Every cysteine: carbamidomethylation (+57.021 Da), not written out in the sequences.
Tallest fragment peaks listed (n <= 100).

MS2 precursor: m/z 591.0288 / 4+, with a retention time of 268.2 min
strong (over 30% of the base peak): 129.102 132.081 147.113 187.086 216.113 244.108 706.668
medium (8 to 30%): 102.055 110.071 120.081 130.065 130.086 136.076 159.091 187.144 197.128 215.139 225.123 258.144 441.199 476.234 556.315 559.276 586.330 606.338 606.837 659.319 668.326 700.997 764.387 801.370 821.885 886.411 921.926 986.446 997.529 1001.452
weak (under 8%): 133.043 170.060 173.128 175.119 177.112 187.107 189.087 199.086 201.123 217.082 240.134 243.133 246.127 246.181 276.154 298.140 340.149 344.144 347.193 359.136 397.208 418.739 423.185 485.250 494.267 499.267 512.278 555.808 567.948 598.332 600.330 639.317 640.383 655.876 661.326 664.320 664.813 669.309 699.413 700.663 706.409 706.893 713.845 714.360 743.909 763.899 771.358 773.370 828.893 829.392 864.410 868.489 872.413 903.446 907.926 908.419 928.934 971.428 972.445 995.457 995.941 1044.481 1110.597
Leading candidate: GWDSVDREVAEIRQEDEAEK (prob. 0.99)
Modified residues: none
Molecular formula: C98H153N29O39
Calculated mass: 2360.0880 Da
Error: -0.8 ppm
Intensity explained: 42%
Bond coverage: 11 of 19
Taxon: Homo sapiens
Residues the ladder does not order: G1-W2, V5-D6, E8-V9, A10-E11, I12-D16
Assignments: 102.055 = immonium E | 129.102 = y1-H2O | 130.086 = y1-NH3 | 147.113 = y1 | 159.091 = immonium W | 216.113 = a2 | 244.108 = b2 | 258.144 = y2-H2O | 276.154 = y2 | 347.193 = y3 | 359.136 = b3 | 476.234 = y4 | 559.276 = y9++ | 567.948 = y14+++ | 639.317 = y16+++ | 659.319 = y11++ | 668.326 = y17+++ | 706.668 = y18+++ | 773.370 = y13++ | 986.446 = y8-H2O | 1044.481 = b9

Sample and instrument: Species sampled: Homo sapiens. Ejaculated human spermatozoa proteins fractionated and trypsin-digested; shotgun LC-MS/MS on Q Exactive instruments, with targeted LC-SRM and immunohistochemistry validation. The sample: material: ejaculated spermatozoa. Proteolysis was carried out with trypsin. How were the ions fragmented? By HCD.